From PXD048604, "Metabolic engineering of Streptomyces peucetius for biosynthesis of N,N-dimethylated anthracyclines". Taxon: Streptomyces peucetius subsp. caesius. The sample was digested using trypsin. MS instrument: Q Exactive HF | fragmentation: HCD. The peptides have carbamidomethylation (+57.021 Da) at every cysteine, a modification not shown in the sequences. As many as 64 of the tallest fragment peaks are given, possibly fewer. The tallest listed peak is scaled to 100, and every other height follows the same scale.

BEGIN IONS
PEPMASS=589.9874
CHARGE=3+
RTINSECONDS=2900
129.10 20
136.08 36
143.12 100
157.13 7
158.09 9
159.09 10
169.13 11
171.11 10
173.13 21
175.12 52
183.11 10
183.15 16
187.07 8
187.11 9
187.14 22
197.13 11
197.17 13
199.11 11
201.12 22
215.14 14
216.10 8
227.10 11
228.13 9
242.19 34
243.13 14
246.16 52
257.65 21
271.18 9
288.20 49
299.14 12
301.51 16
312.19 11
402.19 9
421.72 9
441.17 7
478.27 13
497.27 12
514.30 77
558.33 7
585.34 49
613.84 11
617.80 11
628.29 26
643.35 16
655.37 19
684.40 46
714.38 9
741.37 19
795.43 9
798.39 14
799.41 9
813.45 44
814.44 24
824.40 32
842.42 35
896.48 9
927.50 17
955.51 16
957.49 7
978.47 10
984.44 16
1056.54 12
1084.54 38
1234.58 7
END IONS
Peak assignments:
- internal VA-CO, 143.12
- y1-NH3, 158.09
- internal VA, 171.11
- y1, 175.12
- internal IT-CO, 187.14
- internal IT-H2O, 197.13
- internal PE-CO, 199.11
- internal IT, 215.14
- internal PE, 227.10
- internal EI, 243.13
- y4^2, 257.65
- y2-NH3, 271.18
- y2, 288.20
- b3, 402.19
- b7^2, 421.72
- y4-NH3, 497.27
- y4, 514.30
- y5, 585.34
- b5, 628.29
- y6, 684.40
- b6, 741.37
- y7-H2O, 795.43
- y7, 813.45
- b7-H2O, 824.40
- b7, 842.42
- a8, 927.50
- b8, 955.51
- b9, 1084.54
Candidate sequences:
1. MNRPEITIEVAPELR, high
Mods: none
Mass error: +3.1 ppm
Intensity explained: 59%
Neutral mass: 1766.940 Da